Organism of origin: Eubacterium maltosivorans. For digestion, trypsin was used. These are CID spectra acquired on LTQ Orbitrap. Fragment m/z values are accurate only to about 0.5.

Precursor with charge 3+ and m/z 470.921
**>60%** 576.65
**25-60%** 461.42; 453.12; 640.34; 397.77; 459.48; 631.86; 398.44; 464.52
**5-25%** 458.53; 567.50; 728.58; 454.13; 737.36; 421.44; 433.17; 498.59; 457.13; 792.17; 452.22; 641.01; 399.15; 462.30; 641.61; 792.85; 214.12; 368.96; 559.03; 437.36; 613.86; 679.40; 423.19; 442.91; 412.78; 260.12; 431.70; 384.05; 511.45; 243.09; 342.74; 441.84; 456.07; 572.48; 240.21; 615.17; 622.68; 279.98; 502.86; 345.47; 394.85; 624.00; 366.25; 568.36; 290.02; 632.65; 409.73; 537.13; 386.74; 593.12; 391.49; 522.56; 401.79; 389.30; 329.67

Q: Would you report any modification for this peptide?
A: No modifications to list.

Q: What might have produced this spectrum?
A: MQELDHKAIGLR
Probability correct: 0.98

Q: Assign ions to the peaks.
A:
* 243.09 = b(2)-NH3
* 260.12 = b(2)
* 397.77 = y(7)^2+
* 441.84 = b(7)^2+
* 576.65 = y(10)^2+
* 640.34 = y(11)^2+

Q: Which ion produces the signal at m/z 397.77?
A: m/z 397.77 = y(7)^2+; the last 7 residues (HKAIGLR), charge 2+.

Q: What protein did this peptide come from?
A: XRE family transcriptional regulator (CPZ25_013935, A0A4P9CA25), residues 1 to 12; it is shared, with other genes numbering 1.

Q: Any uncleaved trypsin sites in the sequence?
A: Count: 1. Location: after K7.